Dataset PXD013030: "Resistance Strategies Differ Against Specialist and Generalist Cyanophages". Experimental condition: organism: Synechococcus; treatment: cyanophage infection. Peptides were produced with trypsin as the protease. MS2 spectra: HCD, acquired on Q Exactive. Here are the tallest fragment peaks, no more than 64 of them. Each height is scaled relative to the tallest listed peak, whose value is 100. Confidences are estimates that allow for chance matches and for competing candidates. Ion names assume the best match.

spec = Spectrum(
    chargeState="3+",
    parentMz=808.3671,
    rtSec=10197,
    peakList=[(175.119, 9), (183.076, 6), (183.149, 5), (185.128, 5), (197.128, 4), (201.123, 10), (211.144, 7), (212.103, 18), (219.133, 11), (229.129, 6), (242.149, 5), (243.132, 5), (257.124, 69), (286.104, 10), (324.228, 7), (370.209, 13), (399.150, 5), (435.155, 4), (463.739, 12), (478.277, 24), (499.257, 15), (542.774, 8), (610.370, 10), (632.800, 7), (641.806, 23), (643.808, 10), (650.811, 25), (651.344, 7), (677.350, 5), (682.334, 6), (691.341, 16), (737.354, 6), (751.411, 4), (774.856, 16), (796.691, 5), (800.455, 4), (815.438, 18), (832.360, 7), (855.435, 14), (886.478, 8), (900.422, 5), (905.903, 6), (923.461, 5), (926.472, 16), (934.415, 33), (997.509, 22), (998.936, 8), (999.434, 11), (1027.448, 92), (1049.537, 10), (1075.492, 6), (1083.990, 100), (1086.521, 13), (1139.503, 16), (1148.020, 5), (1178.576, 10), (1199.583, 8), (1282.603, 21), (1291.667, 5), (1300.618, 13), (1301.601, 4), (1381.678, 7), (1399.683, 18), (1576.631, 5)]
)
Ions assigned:
ion	m/z
y1	175.119
a2	229.129
internal QL	242.149
b2	257.124
b3	370.209
y4	478.277
y11^2	643.808
y7	737.354
y13^2	774.856
y8	900.422
y15^2	905.903
y16^2	934.415
y17^2	998.936
y17^2 13C	999.434
y18^2	1027.448
y19^2	1083.990
y20-NH3^2	1139.503
y20^2	1148.020
Possible identities: {"[Carbamidomethyl]-AQLGEGFDFDRETYGSDGVFR": "likely, 80%"}
Measured neutral mass: 2422.079 Da